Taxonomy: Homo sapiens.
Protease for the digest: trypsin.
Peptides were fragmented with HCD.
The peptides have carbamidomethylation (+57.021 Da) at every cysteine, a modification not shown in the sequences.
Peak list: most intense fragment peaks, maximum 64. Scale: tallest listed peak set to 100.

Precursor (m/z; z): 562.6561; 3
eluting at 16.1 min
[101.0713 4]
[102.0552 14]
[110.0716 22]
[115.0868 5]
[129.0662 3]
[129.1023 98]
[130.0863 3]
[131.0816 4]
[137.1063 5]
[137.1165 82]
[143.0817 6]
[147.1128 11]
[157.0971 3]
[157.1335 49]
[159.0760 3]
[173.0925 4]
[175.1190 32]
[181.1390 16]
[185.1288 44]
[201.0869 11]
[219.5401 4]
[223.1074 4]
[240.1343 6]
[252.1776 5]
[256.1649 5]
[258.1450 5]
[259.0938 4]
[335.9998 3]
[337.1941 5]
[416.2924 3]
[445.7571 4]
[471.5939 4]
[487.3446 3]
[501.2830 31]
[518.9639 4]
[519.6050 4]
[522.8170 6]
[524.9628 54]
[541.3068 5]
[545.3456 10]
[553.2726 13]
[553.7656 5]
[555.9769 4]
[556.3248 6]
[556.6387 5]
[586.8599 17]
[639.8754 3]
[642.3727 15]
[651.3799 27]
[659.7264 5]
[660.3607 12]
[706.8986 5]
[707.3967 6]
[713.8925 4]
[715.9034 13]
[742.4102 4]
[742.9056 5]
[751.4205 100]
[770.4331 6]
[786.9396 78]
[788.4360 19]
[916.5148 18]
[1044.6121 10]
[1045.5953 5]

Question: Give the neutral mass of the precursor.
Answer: 1684.946 Da, calculated as (m/z − 1.00728) × 3.

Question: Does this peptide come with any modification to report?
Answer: No reportable modification.

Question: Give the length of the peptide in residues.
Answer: Length: 14 residues.

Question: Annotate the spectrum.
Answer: 101.0713 -> Imm-Q, 102.0552 -> Imm-E, 115.0868 -> int. AA-CO, 143.0817 -> int. AA, 157.1335 -> a2, 173.0925 -> int. AE-CO, 175.1190 -> y1, 185.1288 -> b2, 201.0869 -> int. AE, 240.1343 -> int. EK-H2O, 256.1649 -> b3, 258.1450 -> int. EK, 259.0938 -> int. EE, 416.2924 -> y3, 501.2830 -> y12+++, 522.8170 -> y8++, 524.9628 -> y13+++, 545.3456 -> y4, 586.8599 -> y9++, 642.3727 -> y10-H2O++, 651.3799 -> y10++, 660.3607 -> y5, 706.8986 -> y11-H2O++, 707.3967 -> y11-NH3++, 715.9034 -> y11++, 742.4102 -> y12-H2O++, 742.9056 -> y12-NH3++, 751.4205 -> y12++, 770.4331 -> b7, 786.9396 -> y13++, 788.4360 -> y6, 916.5148 -> y7, 1044.6121 -> y8

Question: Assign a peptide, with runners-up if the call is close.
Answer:
1) IAAEEKKKQDELKR (99%)